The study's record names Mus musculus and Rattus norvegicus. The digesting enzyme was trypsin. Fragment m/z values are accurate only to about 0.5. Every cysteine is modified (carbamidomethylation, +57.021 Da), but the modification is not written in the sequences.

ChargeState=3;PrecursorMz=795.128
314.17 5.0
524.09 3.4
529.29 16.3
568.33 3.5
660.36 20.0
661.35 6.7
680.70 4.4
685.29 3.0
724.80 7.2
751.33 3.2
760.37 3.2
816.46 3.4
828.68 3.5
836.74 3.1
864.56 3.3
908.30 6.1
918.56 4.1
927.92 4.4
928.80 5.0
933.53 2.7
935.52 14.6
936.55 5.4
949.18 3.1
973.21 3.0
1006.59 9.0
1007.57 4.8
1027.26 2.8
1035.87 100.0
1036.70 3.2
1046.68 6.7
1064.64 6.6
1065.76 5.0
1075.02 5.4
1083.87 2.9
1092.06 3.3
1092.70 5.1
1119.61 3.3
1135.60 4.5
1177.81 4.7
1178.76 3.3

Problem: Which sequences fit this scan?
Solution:
  SLIPLGDLVGVISIAFQMPTIAK: 99%

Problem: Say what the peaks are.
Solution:
529.29	y5
660.36	y6
661.35	y6 isotope
935.52	y8
936.55	y8 isotope
1006.59	y9
1007.57	y9 isotope
1035.87	y20^2+
1064.64	b11
1065.76	b11 isotope
1092.06	y21^2+
1119.61	y10
1177.81	b12
1178.76	b12 isotope